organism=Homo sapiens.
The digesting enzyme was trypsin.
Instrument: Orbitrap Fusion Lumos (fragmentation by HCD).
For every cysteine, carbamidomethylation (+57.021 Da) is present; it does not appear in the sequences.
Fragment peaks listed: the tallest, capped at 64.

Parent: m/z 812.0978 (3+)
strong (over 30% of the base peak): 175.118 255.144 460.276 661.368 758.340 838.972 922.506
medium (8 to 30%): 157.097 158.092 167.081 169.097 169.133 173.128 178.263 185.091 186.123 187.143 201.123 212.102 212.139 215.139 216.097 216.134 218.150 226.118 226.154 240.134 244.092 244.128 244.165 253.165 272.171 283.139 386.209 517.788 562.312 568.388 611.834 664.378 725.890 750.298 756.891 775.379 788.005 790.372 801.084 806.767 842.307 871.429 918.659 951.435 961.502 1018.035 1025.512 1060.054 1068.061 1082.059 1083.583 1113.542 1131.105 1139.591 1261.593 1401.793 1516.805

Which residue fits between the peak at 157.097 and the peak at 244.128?
The match is serine (S): gap 87.031, residue mass 87.032.

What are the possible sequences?
GVSRNEDLLEVGSRPGPASQLPR
Confidence in the match: 0.99

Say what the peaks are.
175.118 (y1), 922.506 (y9), 758.340 (b7), 661.368 (y13^2), 838.972 (y16^2), 255.144 (y2-NH3), 1113.542 (b10), 272.171 (y2), 216.097 (int SQ), 1025.512 (b20^2), 725.890 (y14^2), 226.118 (b3-H2O), 158.092 (y1-NH3), 871.429 (b8), 756.891 (b14^2), 1082.059 (b21^2), 1018.035 (y19^2), 169.097 (int PA), 216.134 (a3), 1139.591 (y21^2), 244.092 (int NE), 244.128 (b3), 157.097 (b2), 611.834 (y12^2)

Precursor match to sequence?
Theoretical m/z = 812.0981, thus error = -0.4 ppm.